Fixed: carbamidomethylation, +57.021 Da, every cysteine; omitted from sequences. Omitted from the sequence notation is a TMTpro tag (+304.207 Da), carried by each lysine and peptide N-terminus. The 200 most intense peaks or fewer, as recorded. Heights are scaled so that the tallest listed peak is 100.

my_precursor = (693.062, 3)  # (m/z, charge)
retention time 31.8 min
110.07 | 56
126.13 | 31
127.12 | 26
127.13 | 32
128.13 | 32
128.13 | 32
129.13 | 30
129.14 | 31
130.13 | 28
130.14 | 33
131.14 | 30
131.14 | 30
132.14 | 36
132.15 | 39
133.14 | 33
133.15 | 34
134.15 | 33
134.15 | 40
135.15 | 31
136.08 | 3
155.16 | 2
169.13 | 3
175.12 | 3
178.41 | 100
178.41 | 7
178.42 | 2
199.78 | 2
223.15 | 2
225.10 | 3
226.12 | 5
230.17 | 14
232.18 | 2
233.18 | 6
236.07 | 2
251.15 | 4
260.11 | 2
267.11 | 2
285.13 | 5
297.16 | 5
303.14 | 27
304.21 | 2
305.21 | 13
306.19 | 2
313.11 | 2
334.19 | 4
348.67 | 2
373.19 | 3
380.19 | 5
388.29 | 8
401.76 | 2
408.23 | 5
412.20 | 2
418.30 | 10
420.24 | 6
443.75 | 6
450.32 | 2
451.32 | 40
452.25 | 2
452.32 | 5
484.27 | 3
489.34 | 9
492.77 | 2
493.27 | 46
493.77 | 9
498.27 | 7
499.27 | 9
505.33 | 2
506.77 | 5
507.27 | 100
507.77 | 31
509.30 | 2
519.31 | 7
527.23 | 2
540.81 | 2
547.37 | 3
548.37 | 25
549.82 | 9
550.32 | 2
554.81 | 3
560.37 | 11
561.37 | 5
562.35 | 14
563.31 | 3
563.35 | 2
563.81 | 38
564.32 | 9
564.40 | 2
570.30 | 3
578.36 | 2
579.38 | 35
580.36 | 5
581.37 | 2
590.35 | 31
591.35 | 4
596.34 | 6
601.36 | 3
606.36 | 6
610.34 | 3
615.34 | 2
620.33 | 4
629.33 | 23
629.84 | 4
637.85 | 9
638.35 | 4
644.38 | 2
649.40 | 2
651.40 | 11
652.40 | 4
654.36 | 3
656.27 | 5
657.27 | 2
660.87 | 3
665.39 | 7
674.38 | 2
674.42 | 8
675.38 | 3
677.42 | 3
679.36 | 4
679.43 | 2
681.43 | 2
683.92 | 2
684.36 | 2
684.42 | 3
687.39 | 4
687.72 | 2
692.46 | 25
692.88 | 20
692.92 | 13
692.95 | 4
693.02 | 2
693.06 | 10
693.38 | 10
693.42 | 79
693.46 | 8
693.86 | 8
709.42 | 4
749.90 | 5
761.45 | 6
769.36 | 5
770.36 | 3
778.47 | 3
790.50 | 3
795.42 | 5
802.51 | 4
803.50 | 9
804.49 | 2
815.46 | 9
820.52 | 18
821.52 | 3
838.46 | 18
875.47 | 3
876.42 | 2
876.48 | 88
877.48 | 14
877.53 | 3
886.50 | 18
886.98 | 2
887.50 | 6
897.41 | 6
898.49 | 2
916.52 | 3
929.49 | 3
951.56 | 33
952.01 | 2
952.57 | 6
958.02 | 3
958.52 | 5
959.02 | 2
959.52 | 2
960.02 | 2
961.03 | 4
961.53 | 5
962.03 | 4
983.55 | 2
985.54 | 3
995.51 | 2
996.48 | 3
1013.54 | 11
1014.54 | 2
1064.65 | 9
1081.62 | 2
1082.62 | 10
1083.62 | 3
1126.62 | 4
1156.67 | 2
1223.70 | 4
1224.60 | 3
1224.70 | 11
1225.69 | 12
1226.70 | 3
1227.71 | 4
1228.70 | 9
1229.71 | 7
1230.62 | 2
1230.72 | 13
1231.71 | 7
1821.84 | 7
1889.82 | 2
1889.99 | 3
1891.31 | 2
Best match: LAANSDHLMQIQK
P(correct): 99%
Could also be: none
PTMs: only the fixed ones; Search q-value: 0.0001; Protein match: Integrator complex subunit 13 (INTS13, Q9NVM9); Location: 189-201; Protein's organism: Homo sapiens; Measured neutral mass: 2076.164 Da
Annotated peaks:
110.07,Imm-H
126.13,reporter ion
127.12,reporter ion
127.13,reporter ion
128.13,reporter ion
128.13,reporter ion
129.13,reporter ion
129.14,reporter ion
130.13,reporter ion
130.14,reporter ion
131.14,reporter ion
131.14,reporter ion
132.14,reporter ion
132.15,reporter ion
133.14,reporter ion
133.15,reporter ion
134.15,reporter ion
134.15,reporter ion
135.15,reporter ion
223.15,internal HL-CO
251.15,internal HL
260.11,internal MQ
305.21,intact tag
373.19,internal LMQ
418.30,b1+
451.32,y1+
452.32,y1+ M+1
489.34,b2+
498.27,b7-H2O++
507.27,b7++
507.77,b7++ M+1
554.81,b8-H2O++
560.37,b3+
561.37,y2-H2O+
562.35,y2-NH3+
563.35,y2-NH3+ M+1
563.81,b8++
564.32,b8++ M+1
579.38,y2+
601.36,y7++
620.33,b9-H2O++
629.33,b9++
629.84,b9++ M+1
674.42,b4+
684.36,b10-H2O++
687.39,p-NH3+++
687.72,p-NH3+++ M+1
693.06,p+++
749.90,b11++
761.45,b5+
802.51,y4-H2O+
803.50,y4-NH3+
804.49,y4-NH3+ M+1
820.52,y4+
821.52,y4+ M+1
876.48,b6+
877.48,b6+ M+1
951.56,y5+
952.57,y5+ M+1
985.54,a7+
995.51,b7-H2O+
1013.54,b7+
1014.54,b7+ M+1
1064.65,y6+
1126.62,b8+
Looks chimeric with: GFSLEPK, 2+, precursor 693.42. Ions: b2+ 509.30, y2+ 548.37, b3+ 596.34, y3+ 677.42, b4+ 709.42, y4+ 790.50, b5+ 838.46, y5+ 877.53

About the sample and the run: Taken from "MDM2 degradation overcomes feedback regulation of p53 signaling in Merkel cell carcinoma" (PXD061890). Species: Homo sapiens. enzyme=trypsin. Precursors were fragmented using HCD; instrument: Orbitrap Fusion Lumos.